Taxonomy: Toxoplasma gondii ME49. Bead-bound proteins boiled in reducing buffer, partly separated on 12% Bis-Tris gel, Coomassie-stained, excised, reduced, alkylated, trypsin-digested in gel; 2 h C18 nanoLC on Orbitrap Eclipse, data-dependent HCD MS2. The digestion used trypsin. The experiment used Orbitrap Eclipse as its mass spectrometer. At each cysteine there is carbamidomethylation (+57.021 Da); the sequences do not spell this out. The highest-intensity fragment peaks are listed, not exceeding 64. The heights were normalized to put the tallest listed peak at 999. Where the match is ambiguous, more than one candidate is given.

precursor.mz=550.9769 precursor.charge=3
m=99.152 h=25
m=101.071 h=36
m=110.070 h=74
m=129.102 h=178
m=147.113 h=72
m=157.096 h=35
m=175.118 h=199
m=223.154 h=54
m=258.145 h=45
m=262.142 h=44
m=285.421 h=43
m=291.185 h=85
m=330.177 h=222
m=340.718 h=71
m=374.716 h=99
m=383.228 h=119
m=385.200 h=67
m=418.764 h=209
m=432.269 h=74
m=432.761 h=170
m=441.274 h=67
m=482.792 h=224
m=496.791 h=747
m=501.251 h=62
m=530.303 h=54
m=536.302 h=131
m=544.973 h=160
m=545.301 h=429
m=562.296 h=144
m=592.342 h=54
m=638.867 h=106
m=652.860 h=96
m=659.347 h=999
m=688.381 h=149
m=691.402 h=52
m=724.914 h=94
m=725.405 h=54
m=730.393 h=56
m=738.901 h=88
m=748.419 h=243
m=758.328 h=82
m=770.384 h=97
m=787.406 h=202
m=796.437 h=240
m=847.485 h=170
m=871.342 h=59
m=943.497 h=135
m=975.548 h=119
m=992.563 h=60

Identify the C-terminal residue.
It is arginine (R).

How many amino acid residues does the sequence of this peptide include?
Residue count: 16.

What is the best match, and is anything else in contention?
RRPQAVGVQPGSAATR
Match probability: 0.99
Competing matches: none

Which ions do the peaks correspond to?
101.071 = Imm-Q | 129.102 = internal VG-CO | 157.096 = internal VG | 175.118 = y1 | 330.177 = y7++ | 374.716 = b7-NH3++ | 383.228 = b7++ | 385.200 = y8-H2O++ | 432.761 = b8++ | 496.791 = b9++ | 544.973 = precursor-H2O+++ | 545.301 = precursor-NH3+++ | 562.296 = y6 | 652.860 = b13++ | 659.347 = y7 | 688.381 = b14++ | 691.402 = b6-NH3 | 730.393 = b15-NH3++ | 738.901 = b15++ | 748.419 = b7-NH3 | 770.384 = y8-NH3 | 787.406 = y8 | 847.485 = b8-NH3 | 943.497 = y10 | 975.548 = b9-NH3 | 992.563 = b9

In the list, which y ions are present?
y1, y6, y7, y8 and y10.

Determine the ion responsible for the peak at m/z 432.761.
The ion observed at m/z 432.761 is b8++. It represents the first 8 residues (RRPQAVGV), charge 2+.

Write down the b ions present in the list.
b7, b8, b9, b13, b14 and b15.